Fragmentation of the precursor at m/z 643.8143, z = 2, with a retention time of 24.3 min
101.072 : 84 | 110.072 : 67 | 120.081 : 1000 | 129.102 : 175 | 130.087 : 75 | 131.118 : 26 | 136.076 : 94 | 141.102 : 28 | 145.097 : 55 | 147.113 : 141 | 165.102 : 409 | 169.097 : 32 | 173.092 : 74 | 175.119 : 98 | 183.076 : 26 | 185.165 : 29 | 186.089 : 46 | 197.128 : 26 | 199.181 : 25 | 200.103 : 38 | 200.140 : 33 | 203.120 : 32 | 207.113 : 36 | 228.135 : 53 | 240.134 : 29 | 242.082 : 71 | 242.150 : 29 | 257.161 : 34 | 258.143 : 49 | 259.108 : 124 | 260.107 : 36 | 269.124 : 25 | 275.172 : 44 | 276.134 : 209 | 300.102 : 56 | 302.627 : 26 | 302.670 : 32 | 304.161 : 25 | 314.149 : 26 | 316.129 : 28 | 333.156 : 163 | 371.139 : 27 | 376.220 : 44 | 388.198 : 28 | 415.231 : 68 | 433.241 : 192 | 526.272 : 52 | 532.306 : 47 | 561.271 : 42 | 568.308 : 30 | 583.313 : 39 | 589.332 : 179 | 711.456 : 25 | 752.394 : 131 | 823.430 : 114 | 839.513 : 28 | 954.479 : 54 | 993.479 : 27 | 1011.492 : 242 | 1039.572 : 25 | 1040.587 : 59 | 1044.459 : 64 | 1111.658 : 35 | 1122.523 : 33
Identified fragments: 147.113 is y1 | 275.172 is y2 | 376.220 is y3 | 433.241 is y4 | 532.306 is y5 | 589.332 is y6 | 752.394 is y7 | 823.430 is y8 | 954.479 is y9 | 1011.492 is y10 | 276.134 is b2 | 333.156 is b3 | 129.102 is y1-18 | 130.087 is y1-17 | 257.161 is y2-18 | 258.143 is y2-17 | 415.231 is y4-18 | 993.479 is y10-18 | 561.271 is y11-18^2 | 259.108 is b2-17 | 316.129 is b3-17 | 186.089 is internal QG | 260.107 is internal GMA | 101.072 is Q immonium | 120.081 is F immonium | 136.076 is Y immonium
Possible sequences: {"FQGMAYGVGTQK": "very strong"}
Modifications: none
Chemical formula: C57H87N15O17S
Precursor mass error: +1.2 ppm
Bond coverage: 10 of 11
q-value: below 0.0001
Observed mass: 1285.614 Da

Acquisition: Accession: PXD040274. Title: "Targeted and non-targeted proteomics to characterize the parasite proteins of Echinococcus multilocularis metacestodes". Organism: Echinococcus multilocularis. For digestion, trypsin was used. Dissociation method: HCD.